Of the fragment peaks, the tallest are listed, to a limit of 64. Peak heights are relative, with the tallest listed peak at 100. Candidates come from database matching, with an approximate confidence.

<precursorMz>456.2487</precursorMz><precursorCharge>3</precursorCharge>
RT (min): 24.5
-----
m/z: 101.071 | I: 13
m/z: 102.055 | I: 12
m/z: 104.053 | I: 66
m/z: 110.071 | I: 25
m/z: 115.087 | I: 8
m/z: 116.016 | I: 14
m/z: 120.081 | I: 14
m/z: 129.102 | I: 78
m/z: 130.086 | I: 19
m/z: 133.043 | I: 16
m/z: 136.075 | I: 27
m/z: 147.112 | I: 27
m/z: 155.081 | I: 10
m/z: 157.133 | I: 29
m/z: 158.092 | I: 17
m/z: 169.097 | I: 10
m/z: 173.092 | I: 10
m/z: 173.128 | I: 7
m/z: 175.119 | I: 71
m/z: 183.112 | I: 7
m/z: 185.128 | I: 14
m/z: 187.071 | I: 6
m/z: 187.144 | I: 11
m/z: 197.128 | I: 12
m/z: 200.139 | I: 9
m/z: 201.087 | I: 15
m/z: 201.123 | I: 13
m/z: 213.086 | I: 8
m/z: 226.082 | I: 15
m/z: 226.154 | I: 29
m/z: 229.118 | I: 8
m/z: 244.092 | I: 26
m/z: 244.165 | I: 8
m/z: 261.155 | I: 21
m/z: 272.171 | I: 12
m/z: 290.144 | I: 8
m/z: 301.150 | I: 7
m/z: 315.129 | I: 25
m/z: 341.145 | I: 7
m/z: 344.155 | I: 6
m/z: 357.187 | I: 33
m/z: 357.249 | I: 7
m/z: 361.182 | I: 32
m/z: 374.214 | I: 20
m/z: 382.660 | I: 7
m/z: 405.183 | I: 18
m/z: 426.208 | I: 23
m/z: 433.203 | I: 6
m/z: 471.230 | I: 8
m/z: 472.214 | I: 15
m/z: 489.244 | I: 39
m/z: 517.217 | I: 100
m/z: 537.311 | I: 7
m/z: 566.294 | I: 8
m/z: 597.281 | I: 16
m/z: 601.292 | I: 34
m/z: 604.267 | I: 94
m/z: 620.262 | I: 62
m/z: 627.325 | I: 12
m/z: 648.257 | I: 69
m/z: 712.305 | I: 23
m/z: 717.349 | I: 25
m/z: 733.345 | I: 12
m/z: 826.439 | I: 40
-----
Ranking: {"LAENLPKPAGDNK": 0.90}
Calculated monoisotopic mass: 1365.7252 Da | Precursor mass error: -0.7 ppm | Cleavages seen: 7 of 12 | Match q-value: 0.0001 | Taxon: Sparus aurata | Neutral mass: 1365.724 Da | Stretches of unproven order: E3-L5, P6-K7, P8-A9, G10-D11
Marked peaks:
  129.102 y1-H2O+
  826.439 y8+
  601.292 y6+
  157.133 a2+
  147.112 y1+
  261.155 y2+
  130.086 y1-NH3+
  185.128 b2+
  102.055 imm. E
  627.325 y12++
  301.150 y6++
  433.203 y4+
Probable second peptide in the scan: RAEC[+57.0215]MLDQADR/3 at m/z 455.54, with y1+ 175.119, y2+ 290.144, b3+ 357.187, y3+ 361.182, b4+ 517.217, y5+ 604.267, b5+ 648.257, y6+ 717.349

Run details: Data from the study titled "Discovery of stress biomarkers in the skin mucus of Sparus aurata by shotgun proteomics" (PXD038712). Sample source (organism): Sparus aurata. The sample: material: skin mucus; treatment: hypoxia. Proteolytic enzyme: trypsin. The measurements were made on Q Exactive.